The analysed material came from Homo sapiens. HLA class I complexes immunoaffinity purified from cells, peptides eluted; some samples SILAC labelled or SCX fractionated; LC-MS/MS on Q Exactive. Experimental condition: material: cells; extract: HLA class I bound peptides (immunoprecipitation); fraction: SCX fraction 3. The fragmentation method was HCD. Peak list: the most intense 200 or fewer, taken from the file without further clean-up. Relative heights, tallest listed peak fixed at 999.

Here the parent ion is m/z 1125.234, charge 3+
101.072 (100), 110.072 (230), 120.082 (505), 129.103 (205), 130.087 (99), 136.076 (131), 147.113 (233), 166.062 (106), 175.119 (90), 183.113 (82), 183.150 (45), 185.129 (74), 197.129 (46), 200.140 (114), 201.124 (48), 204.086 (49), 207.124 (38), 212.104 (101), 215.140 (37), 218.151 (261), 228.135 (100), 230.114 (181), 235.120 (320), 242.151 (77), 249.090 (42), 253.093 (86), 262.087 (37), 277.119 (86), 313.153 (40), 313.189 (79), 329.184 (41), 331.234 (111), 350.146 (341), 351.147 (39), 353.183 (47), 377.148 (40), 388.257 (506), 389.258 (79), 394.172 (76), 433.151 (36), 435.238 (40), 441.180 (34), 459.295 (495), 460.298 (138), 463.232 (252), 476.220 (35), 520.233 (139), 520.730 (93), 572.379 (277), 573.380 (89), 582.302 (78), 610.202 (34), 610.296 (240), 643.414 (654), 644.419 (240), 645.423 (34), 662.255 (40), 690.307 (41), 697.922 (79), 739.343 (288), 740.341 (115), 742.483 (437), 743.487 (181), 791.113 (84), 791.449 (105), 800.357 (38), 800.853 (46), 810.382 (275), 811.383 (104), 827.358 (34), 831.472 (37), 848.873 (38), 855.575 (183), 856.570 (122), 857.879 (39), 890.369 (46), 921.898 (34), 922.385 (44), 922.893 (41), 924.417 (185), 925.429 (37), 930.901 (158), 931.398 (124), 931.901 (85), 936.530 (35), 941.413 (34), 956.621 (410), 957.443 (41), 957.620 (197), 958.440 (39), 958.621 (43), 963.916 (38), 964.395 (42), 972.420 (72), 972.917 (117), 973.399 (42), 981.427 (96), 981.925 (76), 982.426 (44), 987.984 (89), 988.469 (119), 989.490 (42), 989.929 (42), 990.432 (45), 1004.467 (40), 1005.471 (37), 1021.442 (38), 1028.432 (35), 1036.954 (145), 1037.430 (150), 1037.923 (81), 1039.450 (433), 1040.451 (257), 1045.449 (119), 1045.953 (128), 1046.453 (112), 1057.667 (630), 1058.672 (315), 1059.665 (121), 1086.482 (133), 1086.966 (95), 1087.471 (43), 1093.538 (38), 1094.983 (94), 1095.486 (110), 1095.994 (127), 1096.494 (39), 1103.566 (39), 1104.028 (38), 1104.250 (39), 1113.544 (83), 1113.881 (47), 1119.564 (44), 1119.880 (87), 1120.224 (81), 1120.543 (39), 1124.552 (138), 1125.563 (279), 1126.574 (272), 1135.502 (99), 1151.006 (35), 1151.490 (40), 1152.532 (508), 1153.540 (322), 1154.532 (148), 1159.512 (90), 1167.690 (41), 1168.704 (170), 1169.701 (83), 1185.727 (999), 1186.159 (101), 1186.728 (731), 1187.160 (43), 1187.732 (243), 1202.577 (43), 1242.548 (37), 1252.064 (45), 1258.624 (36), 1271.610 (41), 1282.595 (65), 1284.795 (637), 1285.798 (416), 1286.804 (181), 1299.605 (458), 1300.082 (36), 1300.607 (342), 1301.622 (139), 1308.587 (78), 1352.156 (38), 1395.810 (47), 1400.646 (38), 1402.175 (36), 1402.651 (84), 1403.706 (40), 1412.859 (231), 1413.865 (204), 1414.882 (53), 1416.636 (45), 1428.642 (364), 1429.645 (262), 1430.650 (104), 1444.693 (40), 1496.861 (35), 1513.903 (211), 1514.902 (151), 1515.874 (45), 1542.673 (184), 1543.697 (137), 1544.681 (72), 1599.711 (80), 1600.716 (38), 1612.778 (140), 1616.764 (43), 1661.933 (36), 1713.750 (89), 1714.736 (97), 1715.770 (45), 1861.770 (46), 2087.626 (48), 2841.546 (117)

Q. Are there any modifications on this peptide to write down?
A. Modified: yes (oxidation on M16).

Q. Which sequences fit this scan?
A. PHDIFEANDLFENGNM[Oxidation]TQVQTTLVALAGLAK
How sure: 99%

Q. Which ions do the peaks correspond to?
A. 147.113 = y1 +K, 218.151 = y2 +A, 331.234 = y3 +L, 388.257 = y4 +G, 459.295 = y5 +A, 572.379 = y6 +L, 643.414 = y7 +A, 742.483 = y8 +V, 855.575 = y9 +L, 956.621 = y10 +T, 1057.667 = y11 +T, 1185.727 = y12 +Q, 1284.795 = y13 +V, 1412.859 = y14 +Q, 1513.903 = y15 +T, 235.120 = b2 +PH, 350.146 = b3 +D, 463.232 = b4 +I, 610.296 = b5 +F, 739.343 = b6 +E, 810.382 = b7 +A, 924.417 = b8 +N, 1039.450 = b9 +D, 520.233 = b9++, 1152.532 = b10 +L, 1299.605 = b11 +F, 1428.642 = b12 +E, 1542.673 = b13 +N, 1599.711 = b14 +G, 800.357 = b14++, 1713.750 = b15 +N, 930.901 = b16++ +M[Oxidation], 981.427 = b17++ +T, 1045.449 = b18++ +Q, 1094.983 = b19++ +V, 129.103 = y1-H2O, 130.087 = y1-NH3, 200.140 = y2-H2O, 201.124 = y2-NH3, 1168.704 = y12-NH3, 1395.810 = y14-NH3, 697.922 = y14-H2O++, 1496.861 = y15-NH3, 1021.442 = b9-H2O, 1135.502 = b10-NH3, 1282.595 = b11-NH3, 848.873 = b15-NH3++, 921.898 = b16-H2O++, 922.385 = b16-NH3++, 972.420 = b17-H2O++, 972.917 = b17-NH3++, 1036.954 = b18-NH3++, 1086.482 = b19-NH3++, 207.124 = a2, 435.238 = a4, 582.302 = a5, 1271.610 = a11, 1400.646 = a12, 1119.564 = p-NH3+++, 185.129 = int(AL), 197.129 = int(TL-H2O), 212.104 = int(TQ-H2O), 215.140 = int(TL), 228.135 = int(QV), 230.114 = int(TQ), 242.151 = int(LAG), 249.090 = int(M[Oxidation]T), 253.093 = int(HD), 262.087 = int(NM[Oxidation]), 277.119 = int(FE), 313.189 = int(ALAG), 329.184 = int(TQV), 377.148 = int(M[Oxidation]TQ), 433.151 = int(NGNM[Oxidation]), 476.220 = int(M[Oxidation]TQV), 101.072 = immonium Q, 110.072 = immonium H, 120.082 = immonium F, 351.147 = b3 M+1, 389.258 = y4 M+1, 460.298 = y5 M+1, 520.730 = b9++ M+1, 573.380 = y6 M+1, 644.419 = y7 M+1, 645.423 = y7 M+2, 740.341 = b6 M+1, 743.487 = y8 M+1, 800.853 = b14++ M+1, 811.383 = b7 M+1, 922.893 = b16-NH3++ M+1, 931.398 = b16++ M+1, 931.901 = b16++ M+2, 957.620 = y10 M+1, 958.621 = y10 M+2, 981.925 = b17++ M+1, 982.426 = b17++ M+2, 1040.451 = b9 M+1, 1045.953 = b18++ M+1, 1046.453 = b18++ M+2, 1058.672 = y11 M+1, 1095.486 = b19++ M+1, 1095.994 = b19++ M+2, 1096.494 = b19++ M+3, 1153.540 = b10 M+1, 1169.701 = y12-NH3 M+1, 1186.728 = y12 M+1, 1187.732 = y12 M+2, 1285.798 = y13 M+1, 1286.804 = y13 M+2, 1300.607 = b11 M+1, 1413.865 = y14 M+1, 1429.645 = b12 M+1, 1430.650 = b12 M+2, 1514.902 = y15 M+1, 1600.716 = b14 M+1